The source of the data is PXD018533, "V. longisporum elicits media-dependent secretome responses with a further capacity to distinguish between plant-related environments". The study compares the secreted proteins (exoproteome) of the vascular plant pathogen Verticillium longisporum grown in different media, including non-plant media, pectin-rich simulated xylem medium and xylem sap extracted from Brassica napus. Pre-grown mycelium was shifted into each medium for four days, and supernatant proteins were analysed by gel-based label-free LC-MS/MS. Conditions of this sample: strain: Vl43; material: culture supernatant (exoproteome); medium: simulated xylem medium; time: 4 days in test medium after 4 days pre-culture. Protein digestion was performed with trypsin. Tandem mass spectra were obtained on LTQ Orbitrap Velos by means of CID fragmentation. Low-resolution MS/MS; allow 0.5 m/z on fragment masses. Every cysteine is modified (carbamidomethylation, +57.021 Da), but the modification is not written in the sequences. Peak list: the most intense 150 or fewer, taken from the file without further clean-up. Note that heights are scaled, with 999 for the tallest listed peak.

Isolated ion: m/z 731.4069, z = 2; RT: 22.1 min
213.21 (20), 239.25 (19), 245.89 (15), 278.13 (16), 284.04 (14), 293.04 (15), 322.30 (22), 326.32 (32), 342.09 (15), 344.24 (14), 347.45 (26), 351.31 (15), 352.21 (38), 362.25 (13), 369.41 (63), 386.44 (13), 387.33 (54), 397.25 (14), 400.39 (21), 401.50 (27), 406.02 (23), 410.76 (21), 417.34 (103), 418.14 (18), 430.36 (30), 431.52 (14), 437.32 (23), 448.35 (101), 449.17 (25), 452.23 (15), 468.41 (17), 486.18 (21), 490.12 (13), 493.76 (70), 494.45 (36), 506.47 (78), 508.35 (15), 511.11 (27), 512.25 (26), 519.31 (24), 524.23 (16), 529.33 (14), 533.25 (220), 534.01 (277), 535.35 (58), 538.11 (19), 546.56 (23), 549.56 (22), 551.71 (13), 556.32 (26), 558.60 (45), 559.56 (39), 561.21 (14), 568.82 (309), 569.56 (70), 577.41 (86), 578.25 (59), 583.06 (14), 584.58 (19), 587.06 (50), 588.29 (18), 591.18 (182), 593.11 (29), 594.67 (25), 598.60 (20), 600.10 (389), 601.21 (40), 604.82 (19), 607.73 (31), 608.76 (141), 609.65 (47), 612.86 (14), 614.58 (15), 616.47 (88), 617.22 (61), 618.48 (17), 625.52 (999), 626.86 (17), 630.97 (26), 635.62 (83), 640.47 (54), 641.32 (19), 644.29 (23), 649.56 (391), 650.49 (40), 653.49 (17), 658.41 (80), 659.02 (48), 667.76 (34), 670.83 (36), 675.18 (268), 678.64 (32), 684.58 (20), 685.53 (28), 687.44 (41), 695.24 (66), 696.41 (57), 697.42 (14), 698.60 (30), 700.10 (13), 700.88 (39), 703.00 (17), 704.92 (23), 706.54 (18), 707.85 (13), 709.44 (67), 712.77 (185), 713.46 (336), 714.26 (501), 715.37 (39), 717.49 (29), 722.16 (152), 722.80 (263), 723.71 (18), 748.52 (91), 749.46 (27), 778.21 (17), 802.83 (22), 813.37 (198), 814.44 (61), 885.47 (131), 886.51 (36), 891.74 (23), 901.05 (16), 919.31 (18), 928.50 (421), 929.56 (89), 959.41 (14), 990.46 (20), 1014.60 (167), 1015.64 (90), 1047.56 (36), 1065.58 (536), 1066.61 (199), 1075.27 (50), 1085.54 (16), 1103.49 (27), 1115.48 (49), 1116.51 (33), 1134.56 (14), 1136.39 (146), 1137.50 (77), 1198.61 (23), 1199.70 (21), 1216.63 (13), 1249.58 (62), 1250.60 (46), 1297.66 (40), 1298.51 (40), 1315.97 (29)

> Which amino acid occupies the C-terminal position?
K, lysine.

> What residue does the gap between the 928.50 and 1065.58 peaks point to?
Between the peaks lies a gap of 137.08, matching histidine (H), for which the residue mass is 137.06.

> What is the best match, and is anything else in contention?
IVLAHDVHETTVK (0.99)

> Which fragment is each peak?
mz,ion
347.45,y3
448.35,y4
577.41,y5
714.26,y6
813.37,y7
928.50,y8
1065.58,y9
533.25,y9^2+
1136.39,y10
568.82,y10^2+
1249.58,y11
625.52,y11^2+
675.18,y12^2+
213.21,b2
326.32,b3
649.56,b6
748.52,b7
885.47,b8
1014.60,b9
1115.48,b10
608.76,b11^2+
658.41,b12^2+
430.36,y4-18
1047.56,y9-18
616.47,y11-18^2+
1198.61,b11-18
1297.66,b12-18
369.41,a4
449.17,y4 M+1
650.49,b6 M+1
715.37,y6 M+1
749.46,b7 M+1
814.44,y7 M+1
886.51,b8 M+1
929.56,y8 M+1
1015.64,b9 M+1
1066.61,y9 M+1
1116.51,b10 M+1
1137.50,y10 M+1
1199.70,b11-18 M+1
1250.60,y11 M+1
1298.51,b12-18 M+1

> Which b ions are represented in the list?
b2, b3, b6, b7, b8, b9, b10, b11 and b12.

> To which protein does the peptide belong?
Peptidoglycan-N-acetylglucosamine deacetylase like protein (HYQ45_001952, A0A8I3AWS4), residues 197 to 209; it is shared, with other genes numbering 3.

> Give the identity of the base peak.
The peak at m/z 625.52 is assigned to y11^2+, which represents the last 11 residues (LAHDVHETTVK), charge 2+.